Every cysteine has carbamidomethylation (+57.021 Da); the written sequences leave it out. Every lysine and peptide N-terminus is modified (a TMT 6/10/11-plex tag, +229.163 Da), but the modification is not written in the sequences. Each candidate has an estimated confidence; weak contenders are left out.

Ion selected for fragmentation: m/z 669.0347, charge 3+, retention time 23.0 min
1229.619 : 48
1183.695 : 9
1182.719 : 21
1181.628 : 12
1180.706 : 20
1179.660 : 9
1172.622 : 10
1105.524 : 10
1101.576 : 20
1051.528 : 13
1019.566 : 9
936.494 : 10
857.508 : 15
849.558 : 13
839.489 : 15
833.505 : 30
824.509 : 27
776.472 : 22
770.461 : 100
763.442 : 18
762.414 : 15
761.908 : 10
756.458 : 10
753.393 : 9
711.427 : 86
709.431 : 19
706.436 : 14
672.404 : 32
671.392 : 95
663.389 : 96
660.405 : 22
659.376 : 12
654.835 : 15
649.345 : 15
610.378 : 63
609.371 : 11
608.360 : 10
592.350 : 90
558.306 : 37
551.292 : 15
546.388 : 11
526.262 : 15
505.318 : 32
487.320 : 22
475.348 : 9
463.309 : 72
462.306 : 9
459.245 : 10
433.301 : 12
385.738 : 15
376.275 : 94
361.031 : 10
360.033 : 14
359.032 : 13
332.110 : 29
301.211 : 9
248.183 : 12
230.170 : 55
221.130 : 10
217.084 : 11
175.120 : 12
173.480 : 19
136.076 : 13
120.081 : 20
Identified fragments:
217.08 → int. SE
230.17 → cleaved tag
332.11 → int. SED
376.28 → y1
459.25 → b3
505.32 → y2
558.31 → b4
592.35 → y3
663.39 → y4
671.39 → b5
770.46 → b6
776.47 → y5
833.51 → y6
839.49 → b7-H2O
857.51 → b7
1019.57 → y8
1101.58 → b9
1229.62 → b11
What it could be:
1. GGDVLVSEDAGLASEK [99%]
Formula: C80[13C]8H147N19[15N]2O31 | Calculated mass: 2004.0781 Da | Error: +2.1 ppm | Bond coverage: 13 of 15 | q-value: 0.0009 | Protein: Photosystem II stability/assembly factor (CHLRE_06g273700v5, A0A2K3DNI1) | Species: Chlamydomonas reinhardtii | Precursor neutral mass: 2004.082 Da

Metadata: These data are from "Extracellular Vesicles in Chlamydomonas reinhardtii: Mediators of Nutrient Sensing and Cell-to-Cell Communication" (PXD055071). The material is from Chlamydomonas reinhardtii. The sample: material: extracellular vesicles from culture medium. Proteolysis: trypsin. Spectra from Orbitrap Fusion, fragmentation method HCD.